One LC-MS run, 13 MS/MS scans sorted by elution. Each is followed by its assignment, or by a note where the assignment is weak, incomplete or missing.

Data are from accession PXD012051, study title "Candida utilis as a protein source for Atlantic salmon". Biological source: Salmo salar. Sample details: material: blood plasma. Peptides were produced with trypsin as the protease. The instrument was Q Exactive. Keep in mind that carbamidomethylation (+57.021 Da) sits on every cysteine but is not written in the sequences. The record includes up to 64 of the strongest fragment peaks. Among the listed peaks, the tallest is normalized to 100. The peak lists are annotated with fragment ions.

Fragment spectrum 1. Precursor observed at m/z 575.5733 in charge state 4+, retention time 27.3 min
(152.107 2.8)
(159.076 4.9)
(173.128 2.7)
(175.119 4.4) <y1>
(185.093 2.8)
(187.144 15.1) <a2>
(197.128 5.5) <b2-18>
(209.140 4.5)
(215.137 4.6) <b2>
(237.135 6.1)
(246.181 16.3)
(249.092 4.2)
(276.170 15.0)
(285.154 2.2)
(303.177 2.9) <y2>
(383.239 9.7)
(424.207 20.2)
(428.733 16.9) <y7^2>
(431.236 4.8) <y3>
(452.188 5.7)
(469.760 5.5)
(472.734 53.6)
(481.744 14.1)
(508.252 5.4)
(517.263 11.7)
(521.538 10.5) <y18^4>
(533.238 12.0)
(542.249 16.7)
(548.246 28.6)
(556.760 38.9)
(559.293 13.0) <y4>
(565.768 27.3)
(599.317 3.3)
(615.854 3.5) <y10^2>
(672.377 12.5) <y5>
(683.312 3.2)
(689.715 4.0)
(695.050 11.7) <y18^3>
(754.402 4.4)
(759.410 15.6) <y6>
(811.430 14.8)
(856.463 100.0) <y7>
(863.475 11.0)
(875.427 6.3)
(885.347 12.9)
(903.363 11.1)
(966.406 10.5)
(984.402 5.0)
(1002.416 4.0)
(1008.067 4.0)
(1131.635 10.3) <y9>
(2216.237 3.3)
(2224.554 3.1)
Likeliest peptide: LTSSKDKAHVVFKPSLQQQR picked at isotope +2
How sure: near certain, 99%
Share of listed intensity explained: 36%; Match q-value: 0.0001; Taxon: Salmo salar

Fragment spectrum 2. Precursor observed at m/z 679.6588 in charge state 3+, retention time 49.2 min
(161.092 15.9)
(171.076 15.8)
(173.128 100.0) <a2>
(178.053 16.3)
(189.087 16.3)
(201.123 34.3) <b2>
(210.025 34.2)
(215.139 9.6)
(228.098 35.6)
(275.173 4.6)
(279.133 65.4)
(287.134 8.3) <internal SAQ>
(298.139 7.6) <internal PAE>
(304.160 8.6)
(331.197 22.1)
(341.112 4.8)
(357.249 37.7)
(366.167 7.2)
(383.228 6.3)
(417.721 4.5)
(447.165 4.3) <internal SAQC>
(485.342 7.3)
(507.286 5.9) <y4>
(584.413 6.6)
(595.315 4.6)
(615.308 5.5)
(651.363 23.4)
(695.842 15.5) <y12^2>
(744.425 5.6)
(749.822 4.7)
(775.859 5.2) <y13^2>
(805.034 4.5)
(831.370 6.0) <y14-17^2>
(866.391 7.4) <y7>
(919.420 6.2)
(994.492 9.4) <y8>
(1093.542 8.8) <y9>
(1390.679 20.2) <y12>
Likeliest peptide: TVSAQCPAEVKDEDNFVK
How sure: very likely, 90%
Mass error: +1.2 ppm; Share of listed intensity explained: 38%; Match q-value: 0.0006; Taxon: Salmo salar

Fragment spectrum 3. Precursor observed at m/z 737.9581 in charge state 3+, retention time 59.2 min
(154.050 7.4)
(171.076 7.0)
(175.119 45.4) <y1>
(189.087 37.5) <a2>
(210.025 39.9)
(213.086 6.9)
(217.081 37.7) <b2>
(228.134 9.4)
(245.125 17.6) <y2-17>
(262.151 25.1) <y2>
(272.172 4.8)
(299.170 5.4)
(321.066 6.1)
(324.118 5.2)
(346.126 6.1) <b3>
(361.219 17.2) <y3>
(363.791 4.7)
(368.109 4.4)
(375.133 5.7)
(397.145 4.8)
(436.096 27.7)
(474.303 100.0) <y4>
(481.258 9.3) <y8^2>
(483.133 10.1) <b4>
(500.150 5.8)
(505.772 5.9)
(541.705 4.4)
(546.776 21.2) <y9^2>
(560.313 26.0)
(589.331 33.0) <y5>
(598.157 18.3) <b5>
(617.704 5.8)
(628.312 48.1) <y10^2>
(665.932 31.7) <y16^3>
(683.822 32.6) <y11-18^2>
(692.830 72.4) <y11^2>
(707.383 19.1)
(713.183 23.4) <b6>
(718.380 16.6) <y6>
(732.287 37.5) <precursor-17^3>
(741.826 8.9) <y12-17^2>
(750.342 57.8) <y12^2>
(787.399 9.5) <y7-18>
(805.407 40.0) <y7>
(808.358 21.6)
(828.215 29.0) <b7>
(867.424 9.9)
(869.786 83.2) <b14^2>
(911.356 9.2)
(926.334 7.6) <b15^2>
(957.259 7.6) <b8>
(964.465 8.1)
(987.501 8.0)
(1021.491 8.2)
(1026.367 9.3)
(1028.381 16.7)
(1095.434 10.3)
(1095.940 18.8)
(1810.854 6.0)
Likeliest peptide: SEEDDDDEYMRSEDIVSR with a sodium ion in place of a proton (+21.982 Da) (unlocalised)
How sure: very likely, 90%

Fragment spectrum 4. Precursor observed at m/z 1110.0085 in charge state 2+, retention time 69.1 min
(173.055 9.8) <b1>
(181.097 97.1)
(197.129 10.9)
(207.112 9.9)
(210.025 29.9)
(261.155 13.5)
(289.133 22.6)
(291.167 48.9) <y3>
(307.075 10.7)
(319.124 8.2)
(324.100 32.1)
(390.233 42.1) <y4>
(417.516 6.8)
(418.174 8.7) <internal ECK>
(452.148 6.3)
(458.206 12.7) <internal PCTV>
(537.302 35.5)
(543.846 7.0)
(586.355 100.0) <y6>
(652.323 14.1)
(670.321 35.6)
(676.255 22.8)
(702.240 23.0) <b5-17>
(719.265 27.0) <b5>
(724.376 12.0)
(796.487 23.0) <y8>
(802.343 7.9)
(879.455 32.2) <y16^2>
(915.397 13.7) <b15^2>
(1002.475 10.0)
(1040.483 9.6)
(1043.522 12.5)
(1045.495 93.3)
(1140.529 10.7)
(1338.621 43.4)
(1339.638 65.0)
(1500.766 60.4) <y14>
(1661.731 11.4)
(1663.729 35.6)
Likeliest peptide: [Carbamyl]-EECKEPCTVSCPIPVVSGK
How sure: long shot, 30%

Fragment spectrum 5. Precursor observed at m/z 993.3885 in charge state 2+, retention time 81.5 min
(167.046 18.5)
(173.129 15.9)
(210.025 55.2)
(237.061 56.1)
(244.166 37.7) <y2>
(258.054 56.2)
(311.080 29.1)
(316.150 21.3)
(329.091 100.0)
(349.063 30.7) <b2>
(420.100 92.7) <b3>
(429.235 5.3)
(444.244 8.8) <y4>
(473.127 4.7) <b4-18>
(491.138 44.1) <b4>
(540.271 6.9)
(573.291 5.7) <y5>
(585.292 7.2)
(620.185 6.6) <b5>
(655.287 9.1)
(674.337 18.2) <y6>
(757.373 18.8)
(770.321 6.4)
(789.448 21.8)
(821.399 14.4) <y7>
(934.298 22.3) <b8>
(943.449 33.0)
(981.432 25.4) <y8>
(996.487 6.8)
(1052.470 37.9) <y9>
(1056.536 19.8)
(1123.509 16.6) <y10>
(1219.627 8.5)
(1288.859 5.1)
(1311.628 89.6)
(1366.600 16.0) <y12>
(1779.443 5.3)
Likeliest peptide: [Formyl]-CCAAEDQAACFTEEAPK
How sure: very likely, 90%
Mass error: +1.2 ppm; Share of listed intensity explained: 39%; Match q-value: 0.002

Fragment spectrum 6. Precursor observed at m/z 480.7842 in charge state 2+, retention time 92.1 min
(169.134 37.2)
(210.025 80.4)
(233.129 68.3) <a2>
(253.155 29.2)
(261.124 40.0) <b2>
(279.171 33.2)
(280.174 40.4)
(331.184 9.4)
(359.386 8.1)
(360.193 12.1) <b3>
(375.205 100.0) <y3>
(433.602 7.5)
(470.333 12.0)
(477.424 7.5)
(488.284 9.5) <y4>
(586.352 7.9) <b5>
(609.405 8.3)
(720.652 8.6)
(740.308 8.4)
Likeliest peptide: PYVIIPMK
How sure: very likely, 95%
Mass error: +2.5 ppm; Share of listed intensity explained: 45%; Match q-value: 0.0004

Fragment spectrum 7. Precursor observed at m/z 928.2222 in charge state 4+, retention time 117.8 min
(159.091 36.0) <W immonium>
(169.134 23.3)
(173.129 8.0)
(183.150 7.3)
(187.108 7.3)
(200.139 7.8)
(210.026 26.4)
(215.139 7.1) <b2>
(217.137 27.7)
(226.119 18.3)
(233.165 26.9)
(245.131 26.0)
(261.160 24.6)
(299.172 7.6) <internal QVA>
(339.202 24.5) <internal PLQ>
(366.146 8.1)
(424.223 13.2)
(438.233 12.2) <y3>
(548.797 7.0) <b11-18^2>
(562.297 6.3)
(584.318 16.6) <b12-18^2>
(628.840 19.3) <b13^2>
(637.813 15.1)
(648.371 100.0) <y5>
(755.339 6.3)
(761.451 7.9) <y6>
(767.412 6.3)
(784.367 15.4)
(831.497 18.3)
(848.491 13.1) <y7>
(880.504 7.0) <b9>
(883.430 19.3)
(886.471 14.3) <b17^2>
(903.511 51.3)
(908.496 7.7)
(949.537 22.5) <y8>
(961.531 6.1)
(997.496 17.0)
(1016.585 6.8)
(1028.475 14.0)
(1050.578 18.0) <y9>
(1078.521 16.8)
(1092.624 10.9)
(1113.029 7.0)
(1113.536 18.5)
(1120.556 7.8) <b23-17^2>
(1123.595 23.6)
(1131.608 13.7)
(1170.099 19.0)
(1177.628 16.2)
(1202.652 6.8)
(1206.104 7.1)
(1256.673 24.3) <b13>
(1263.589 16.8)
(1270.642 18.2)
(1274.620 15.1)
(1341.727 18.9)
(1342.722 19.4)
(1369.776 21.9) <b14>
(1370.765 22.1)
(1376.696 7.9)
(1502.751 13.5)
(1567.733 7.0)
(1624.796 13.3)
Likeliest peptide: LTGGRPQVAFSAALWDTGDAAGNTGPFTTSIPLQYK picked at isotope +1
How sure: very likely, 85%
Could also be: LTGGRPQVAFSAALWDTGDAAGN[Deamidated]TGPFTTSIPLQYK [long shot, 5%]
Share of listed intensity explained: 34%; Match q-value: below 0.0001; Taxon: Salmo salar

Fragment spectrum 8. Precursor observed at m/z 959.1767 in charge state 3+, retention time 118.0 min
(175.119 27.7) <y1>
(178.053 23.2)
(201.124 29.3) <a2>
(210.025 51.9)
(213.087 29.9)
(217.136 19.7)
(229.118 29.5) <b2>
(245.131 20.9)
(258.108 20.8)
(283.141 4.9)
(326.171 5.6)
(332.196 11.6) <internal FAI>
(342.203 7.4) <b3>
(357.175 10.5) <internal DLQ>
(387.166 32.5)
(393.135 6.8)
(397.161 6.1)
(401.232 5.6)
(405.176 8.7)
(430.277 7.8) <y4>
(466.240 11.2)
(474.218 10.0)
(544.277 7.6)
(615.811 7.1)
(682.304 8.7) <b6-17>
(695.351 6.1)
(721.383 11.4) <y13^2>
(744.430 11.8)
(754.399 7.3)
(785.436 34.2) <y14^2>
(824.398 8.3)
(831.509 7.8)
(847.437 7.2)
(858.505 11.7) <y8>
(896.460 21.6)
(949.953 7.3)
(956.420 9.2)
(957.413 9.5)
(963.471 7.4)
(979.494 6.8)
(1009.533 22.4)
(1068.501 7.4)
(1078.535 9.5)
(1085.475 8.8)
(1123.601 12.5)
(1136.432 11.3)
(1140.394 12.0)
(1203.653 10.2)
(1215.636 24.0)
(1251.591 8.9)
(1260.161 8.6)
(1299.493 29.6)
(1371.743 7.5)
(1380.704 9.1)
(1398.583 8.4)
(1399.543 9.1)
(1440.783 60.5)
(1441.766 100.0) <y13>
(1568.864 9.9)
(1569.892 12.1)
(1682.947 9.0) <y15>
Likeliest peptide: IDLQNDYFAIIKPETQQIN[Deamidated]TVALAR
How sure: toss-up, 55%
Could also be: IDLQNDYFAIIKPETQQ[Deamidated]INTVALAR [long shot, 5%]

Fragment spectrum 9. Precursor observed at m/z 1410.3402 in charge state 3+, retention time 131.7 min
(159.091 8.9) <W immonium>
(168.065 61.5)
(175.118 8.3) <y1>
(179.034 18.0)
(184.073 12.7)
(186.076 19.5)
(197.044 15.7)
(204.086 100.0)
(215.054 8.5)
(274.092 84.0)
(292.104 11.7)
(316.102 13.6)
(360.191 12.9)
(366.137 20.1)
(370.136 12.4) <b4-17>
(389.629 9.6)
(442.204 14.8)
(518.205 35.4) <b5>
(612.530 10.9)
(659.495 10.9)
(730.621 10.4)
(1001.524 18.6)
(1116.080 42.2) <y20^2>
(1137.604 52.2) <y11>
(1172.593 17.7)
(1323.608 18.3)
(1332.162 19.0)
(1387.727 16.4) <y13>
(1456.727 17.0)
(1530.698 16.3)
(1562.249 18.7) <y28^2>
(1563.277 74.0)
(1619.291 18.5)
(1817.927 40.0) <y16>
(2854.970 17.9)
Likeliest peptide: ASNNMVSGNDIPDSYGLMEPGMKPFWHLGGVASSFIMLR picked at isotope +3
How sure: toss-up, 55%

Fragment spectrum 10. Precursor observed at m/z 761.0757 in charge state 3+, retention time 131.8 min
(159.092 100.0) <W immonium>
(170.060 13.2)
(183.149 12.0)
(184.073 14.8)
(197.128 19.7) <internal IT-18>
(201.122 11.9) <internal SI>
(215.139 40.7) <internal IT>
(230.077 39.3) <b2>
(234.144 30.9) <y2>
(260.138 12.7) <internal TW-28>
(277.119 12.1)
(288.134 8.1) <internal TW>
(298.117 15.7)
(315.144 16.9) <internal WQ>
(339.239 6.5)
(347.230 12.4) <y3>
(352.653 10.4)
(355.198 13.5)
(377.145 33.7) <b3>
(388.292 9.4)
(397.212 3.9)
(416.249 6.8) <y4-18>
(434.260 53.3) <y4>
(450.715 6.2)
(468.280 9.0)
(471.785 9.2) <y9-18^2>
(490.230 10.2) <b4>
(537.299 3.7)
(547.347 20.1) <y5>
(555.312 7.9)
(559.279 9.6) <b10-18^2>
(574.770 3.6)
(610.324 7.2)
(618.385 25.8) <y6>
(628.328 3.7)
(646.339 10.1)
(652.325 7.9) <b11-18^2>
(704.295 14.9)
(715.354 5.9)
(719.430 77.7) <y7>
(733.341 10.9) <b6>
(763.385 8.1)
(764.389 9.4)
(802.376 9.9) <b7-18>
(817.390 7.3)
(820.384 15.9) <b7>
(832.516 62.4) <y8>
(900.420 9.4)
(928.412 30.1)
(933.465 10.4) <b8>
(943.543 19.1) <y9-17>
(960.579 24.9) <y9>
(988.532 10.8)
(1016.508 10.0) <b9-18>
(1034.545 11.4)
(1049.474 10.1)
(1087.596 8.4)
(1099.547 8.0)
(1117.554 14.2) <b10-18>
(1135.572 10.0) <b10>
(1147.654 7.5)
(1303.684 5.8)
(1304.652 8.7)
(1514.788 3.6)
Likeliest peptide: N[Deamidated]NFLKDSITTWQITAISLSK
How sure: likely, 75%
Could also be: NN[Deamidated]FLKDSITTWQITAISLSK [long shot, 25%]

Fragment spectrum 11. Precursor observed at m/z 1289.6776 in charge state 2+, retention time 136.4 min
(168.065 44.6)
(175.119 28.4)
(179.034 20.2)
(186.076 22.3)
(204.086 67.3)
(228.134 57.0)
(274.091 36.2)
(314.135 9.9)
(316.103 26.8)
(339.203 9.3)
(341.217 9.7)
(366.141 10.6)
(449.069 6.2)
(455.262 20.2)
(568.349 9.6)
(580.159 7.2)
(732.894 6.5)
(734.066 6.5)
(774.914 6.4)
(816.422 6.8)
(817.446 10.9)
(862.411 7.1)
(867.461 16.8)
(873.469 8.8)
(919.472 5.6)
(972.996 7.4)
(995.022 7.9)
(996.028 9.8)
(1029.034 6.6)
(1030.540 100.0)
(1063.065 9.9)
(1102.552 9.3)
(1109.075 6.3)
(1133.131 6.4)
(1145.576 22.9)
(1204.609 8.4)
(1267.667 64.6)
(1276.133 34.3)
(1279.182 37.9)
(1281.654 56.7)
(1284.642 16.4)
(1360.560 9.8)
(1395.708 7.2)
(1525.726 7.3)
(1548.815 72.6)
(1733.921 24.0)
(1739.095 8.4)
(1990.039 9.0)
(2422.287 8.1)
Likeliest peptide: no confident match

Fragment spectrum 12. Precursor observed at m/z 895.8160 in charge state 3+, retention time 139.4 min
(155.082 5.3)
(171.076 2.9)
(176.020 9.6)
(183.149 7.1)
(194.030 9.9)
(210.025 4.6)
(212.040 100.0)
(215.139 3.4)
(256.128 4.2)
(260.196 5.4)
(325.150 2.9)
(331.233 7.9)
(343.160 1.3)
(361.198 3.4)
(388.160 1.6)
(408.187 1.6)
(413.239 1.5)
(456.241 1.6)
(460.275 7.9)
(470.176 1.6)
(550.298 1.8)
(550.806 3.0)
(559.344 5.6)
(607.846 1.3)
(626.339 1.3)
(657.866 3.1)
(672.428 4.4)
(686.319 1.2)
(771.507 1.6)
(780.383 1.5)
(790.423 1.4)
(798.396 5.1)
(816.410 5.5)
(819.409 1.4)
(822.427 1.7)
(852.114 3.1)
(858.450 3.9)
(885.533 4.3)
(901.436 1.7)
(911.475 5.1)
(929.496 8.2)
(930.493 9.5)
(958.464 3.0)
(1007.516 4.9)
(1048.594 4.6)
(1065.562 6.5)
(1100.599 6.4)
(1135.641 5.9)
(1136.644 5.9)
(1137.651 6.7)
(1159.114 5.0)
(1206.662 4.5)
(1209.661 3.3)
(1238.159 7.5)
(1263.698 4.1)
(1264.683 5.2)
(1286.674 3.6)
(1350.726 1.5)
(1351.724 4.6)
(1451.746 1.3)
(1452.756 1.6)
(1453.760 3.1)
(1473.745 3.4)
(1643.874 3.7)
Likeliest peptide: unknown

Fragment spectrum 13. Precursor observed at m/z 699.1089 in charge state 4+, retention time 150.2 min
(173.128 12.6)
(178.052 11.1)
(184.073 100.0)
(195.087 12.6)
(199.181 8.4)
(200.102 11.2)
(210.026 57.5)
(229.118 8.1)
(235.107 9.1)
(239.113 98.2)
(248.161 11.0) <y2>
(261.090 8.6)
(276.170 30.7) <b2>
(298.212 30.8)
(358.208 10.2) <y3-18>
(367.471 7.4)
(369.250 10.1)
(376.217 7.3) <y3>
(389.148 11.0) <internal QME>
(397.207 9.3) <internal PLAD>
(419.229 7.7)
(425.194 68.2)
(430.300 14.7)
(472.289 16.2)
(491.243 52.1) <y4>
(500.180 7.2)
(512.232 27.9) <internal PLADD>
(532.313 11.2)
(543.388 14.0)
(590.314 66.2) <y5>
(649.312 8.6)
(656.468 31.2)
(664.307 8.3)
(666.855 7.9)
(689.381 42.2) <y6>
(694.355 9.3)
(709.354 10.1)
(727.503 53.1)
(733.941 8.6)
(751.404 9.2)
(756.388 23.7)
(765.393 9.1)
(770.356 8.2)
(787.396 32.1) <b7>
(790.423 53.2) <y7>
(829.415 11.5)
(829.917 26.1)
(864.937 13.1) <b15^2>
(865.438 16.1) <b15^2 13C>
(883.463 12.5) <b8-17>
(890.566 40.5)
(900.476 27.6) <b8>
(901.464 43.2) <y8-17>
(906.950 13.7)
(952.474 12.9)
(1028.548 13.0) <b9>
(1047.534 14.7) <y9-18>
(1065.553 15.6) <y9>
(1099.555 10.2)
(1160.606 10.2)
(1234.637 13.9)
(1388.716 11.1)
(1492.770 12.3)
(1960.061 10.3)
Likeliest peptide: FKPLADDLQAQMEQLFQTVVDQTK
How sure: very likely, 90%
Mass error: +0.4 ppm; Share of listed intensity explained: 37%; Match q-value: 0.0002; Taxon: Salmo salar